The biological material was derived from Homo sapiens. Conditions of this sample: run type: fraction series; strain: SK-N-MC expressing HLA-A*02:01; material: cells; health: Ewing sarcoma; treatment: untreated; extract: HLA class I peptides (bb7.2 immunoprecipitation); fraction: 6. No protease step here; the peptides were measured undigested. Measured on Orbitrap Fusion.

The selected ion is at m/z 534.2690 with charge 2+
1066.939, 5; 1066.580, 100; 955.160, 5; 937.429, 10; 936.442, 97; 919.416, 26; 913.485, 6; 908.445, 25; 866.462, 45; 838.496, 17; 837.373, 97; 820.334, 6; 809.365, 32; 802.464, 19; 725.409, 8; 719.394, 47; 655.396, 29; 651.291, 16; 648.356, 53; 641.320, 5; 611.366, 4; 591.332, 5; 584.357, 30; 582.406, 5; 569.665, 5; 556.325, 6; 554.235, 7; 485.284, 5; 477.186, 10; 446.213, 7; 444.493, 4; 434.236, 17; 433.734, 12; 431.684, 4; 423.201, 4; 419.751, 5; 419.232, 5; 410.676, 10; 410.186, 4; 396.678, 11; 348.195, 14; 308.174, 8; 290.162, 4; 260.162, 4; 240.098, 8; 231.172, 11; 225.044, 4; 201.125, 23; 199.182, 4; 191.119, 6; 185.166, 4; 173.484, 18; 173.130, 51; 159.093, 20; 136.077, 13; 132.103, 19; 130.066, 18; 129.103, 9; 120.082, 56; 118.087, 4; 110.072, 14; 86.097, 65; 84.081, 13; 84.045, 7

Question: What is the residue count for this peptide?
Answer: 9 amino acid residues.

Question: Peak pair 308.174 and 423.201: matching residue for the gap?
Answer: The two peaks differ by 115.027; this matches aspartate (D), residue mass 115.027.

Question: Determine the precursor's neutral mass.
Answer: Using (m/z − 1.00728) × 2, the mass is 1066.523 Da.

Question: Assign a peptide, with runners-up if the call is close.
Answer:
1) GLHDNNWVL (98%)

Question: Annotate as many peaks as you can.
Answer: 837.37 is b7+, 936.44 is b8+, 86.10 is L/I immonium, 919.42 is b8-NH3+, 908.45 is a8+, 159.09 is W immonium, 132.10 is y1+, 651.29 is b6+, 110.07 is H immonium, 231.17 is y2+, 410.68 is b7-NH3++, 308.17 is b3+, 423.20 is b4+, 290.16 is b3-H2O+, 410.19 is b7-H2O++
Apparently also in the isolation window: SLFAGGM[+15.9949]LRV, 2+, precursor 533.79. Ions: 118.09 is y1+, 201.13 is b2+, 348.20 is b3+, 419.23 is b4+, 591.33 is y5+, 648.36 is y6+, 719.39 is y7+, 866.46 is y8+